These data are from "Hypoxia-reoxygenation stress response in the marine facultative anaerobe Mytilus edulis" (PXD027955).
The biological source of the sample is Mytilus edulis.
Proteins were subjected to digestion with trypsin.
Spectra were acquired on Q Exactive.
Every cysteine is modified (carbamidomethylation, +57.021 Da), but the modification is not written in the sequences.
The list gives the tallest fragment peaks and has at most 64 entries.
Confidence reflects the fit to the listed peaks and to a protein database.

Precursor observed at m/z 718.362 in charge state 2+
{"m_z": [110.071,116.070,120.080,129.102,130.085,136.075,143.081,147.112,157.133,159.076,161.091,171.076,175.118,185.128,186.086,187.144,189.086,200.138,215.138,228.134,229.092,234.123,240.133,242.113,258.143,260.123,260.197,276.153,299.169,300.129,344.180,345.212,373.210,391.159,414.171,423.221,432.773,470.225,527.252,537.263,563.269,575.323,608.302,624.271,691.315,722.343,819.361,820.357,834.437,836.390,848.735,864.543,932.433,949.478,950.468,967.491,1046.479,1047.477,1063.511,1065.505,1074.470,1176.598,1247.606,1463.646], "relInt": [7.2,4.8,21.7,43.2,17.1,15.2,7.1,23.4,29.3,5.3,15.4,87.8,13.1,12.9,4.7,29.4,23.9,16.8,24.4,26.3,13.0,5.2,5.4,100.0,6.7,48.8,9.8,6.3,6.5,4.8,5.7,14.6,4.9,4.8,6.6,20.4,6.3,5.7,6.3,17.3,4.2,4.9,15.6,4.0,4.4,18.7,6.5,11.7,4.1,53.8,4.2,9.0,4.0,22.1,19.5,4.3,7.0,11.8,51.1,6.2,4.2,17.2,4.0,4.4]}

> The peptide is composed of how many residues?
A total of 13 residues.

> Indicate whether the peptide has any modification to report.
No, none.

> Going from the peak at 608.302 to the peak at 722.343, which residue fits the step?
Taking the difference yields 114.041, in agreement with asparagine (N), residue mass 114.043.

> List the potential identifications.
TSAININNANFEK (99%)

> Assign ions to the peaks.
120.080 Imm-F | 129.102 y1-H2O+ | 130.085 y1-NH3+ | 147.112 y1+ | 157.133 AI-CO internal | 159.076 SA internal | 161.091 a2+ | 171.076 b2-H2O+ | 185.128 AI internal | 186.086 NA internal | 189.086 b2+ | 200.138 IN-CO internal | 228.134 IN internal | 229.092 NN internal | 242.113 b3-H2O+ | 258.143 y2-H2O+ | 260.123 b3+ | 276.153 y2+ | 299.169 AIN internal | 300.129 NNA internal | 345.212 a4+ | 373.210 b4+ | 391.159 NFE internal | 414.171 NNAN internal | 423.221 y3+ | 470.225 b5-NH3+ | 537.263 y4+ | 608.302 y5+ | 722.343 y6+ | 819.361 y7-NH3+ | 836.390 y7+ | 949.478 y8+ | 1046.479 y9-NH3+ | 1063.511 y9+ | 1176.598 y10+

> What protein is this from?
methylcrotonoyl-CoA carboxylase (MEDL_11272, A0A8S3QJ40), residues 59 to 71.

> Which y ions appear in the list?
y1, y2, y3, y4, y5, y6, y7, y8, y9 and y10.

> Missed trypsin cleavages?
No.